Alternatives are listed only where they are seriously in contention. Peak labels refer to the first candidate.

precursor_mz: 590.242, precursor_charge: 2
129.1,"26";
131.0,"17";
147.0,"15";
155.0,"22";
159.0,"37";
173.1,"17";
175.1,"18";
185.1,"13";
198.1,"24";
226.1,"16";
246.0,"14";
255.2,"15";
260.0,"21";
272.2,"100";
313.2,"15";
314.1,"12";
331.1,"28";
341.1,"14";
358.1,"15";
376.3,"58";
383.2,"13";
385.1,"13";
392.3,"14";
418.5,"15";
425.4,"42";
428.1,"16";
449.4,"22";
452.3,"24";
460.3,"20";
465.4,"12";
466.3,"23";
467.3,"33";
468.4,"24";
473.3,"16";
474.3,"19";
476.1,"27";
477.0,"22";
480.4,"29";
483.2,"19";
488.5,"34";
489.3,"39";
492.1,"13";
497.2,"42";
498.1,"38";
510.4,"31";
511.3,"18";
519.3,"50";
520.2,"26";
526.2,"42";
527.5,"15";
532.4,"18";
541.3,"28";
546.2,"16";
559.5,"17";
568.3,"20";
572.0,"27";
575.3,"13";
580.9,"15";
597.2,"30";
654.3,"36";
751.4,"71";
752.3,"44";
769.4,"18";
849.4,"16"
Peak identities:
  175.1 y1 +R
  272.2 y2 +P
  510.4 y4 +AS(ph)
  752.3 y8
  849.4 y9 +P
  425.4 y9(2+)
  159.0 b2 +AS
  331.1 b4 +GD
  428.1 b5 +P
  255.2 y2-NH3
  341.1 y3-H3PO4
  526.2 y6-H3PO4
  597.2 y7-H3PO4
  654.3 y8-H3PO4
  751.4 y9-H3PO4
  376.3 y9-H3PO4(2+)
  198.1 b3-H2O
  131.0 a2
  541.3 parent-H3PO4(2+)
Call: ASGDPGAGGAS(ph)PR
Estimated confidence: 0.99
Modifications: phosphorylation on S11 | Monoisotopic mass: 1178.4717 Da | Protein match: Putative RNA-binding protein 15B (Rbm15b, Q6PHZ5) | Precursor neutral mass: 1178.469 Da

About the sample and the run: The sample under study is from Mus musculus. The data come from Orbitrap Fusion Lumos. Fragment m/z values are accurate only to about 0.5.